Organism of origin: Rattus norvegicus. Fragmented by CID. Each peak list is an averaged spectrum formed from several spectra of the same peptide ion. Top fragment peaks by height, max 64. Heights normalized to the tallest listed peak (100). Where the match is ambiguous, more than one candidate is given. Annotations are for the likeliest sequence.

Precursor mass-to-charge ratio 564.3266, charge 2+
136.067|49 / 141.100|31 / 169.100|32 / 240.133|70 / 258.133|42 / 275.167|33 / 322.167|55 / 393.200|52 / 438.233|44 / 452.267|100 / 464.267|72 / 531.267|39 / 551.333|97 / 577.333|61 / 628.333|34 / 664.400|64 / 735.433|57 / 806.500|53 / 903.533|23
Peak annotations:
275.167,y2 +QK
438.233,y3 +Y
551.333,y4 +L
664.400,y5 +I
735.433,y6 +A
806.500,y7 +A
903.533,y8 +P
452.267,y8++
322.167,b3 +Q[Gln->pyro-Glu]LP
393.200,b4 +A
464.267,b5 +A
577.333,b6 +I
141.100,internal-PA-CO
169.100,internal-PA
240.133,internal-PAA
Peptide candidates:
  Q[Gln->pyro-Glu]LPAAILYQK (99%)
Formula: C54H86N12O14
Calculated mass: 1126.6386 Da
Source protein: Protein piccolo (Pclo, Q9JKS6)
Residues: 4124-4133
Protein's organism: Rattus norvegicus